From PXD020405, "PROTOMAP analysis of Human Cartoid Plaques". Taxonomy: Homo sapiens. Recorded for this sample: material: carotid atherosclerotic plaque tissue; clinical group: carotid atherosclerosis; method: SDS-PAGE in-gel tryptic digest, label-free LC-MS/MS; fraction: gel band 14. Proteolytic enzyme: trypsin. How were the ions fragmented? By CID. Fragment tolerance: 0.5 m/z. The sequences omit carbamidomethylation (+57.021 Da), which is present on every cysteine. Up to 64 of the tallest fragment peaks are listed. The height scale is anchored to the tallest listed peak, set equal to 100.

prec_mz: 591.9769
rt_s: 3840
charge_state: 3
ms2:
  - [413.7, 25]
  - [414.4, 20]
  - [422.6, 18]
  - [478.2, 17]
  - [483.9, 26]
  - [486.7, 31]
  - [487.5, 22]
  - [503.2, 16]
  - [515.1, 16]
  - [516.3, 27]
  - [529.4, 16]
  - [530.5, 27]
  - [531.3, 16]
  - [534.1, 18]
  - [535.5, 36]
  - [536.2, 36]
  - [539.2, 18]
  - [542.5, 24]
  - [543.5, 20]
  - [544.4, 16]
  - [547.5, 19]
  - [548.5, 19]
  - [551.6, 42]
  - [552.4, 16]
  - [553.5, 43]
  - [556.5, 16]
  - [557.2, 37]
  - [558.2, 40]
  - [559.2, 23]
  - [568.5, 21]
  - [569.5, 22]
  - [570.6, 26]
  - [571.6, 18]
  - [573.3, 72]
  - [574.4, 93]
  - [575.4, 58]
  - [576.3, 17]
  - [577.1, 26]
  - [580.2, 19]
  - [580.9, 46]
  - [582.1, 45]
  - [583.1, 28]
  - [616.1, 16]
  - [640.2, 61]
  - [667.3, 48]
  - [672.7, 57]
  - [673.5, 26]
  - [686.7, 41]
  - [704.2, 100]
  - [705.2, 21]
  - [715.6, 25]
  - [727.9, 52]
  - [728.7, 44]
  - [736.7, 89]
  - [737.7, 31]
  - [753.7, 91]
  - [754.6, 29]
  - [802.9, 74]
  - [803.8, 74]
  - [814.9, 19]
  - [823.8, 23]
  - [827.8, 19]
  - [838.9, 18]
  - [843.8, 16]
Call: CK[+14.0157]QLEEEQQALQKK
ID confidence: likely, 70%
Alternatives: CKQLE[+14.0157]EEQQALQKK, unlikely, 10%; CKQLEE[+14.0157]EQQALQKK, unlikely, 5%
Localization is not certain.
Source protein: Tropomyosin beta chain (TPM2, P07951)
Protein positions: 36-49
Species: Homo sapiens
Ion assignments under the best match:
422.6,y7(2+)
486.7,y8(2+)
516.3,y4
530.5,b8(2+)
551.6,y9(2+)
616.1,y10(2+)
672.7,y11(2+)
686.7,b11(2+)
715.6,y6
736.7,y12(2+)